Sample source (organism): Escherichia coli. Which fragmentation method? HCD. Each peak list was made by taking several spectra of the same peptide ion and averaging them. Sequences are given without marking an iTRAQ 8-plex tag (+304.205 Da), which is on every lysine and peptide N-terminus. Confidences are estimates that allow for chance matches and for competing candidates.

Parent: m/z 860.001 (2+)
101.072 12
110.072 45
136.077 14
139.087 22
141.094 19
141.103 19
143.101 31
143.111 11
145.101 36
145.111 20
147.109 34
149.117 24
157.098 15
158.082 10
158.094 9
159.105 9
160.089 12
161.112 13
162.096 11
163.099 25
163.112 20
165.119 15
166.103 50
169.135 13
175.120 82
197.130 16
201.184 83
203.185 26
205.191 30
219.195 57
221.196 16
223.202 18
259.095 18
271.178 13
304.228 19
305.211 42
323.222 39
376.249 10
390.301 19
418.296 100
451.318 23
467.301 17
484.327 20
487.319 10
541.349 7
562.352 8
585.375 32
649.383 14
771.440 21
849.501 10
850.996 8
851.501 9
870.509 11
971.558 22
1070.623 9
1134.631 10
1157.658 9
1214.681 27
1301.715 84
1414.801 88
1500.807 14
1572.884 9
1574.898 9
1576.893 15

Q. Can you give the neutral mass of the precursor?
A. Mass (neutral) 1717.987 Da, computed as (m/z − 1.00728) × 2.

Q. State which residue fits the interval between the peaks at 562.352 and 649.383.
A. Here the gap is 87.031, a match for serine (S) with its residue mass of 87.032.

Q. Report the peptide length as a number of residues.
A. Number of residues: 14.

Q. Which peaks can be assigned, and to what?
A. 175.120 [y1 +R] | 484.327 [y4 +PVI] | 585.375 [y5 +T] | 771.440 [y7 +GE] | 870.509 [y8 +V] | 971.558 [y9 +T] | 1070.623 [y10 +V] | 1157.658 [y11 +S] | 1214.681 [y12 +G] | 1301.715 [y13 +S] | 418.296 [b1 +L] | 562.352 [b3 +SG] | 649.383 [b4 +S] | 849.501 [b6 +VT] | 1134.631 [b9 +VGE] | 158.094 [y1-NH3] | 271.178 [y2-NH3] | 467.301 [y4-NH3] | 487.319 [b2-H2O] | 390.301 [a1] | 850.996 [prec-H2O^2+] | 851.501 [prec-NH3^2+] | 305.211 [tag ion]

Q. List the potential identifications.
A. LSGSVTVGETPVIR
Estimated confidence: high

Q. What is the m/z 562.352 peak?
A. Identity of m/z 562.352: b3 - the first 3 residues (LSG), charge 1+.

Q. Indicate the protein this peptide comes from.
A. PTS system glucose-specific EIIA component (crr, P69783), residues 153 to 166.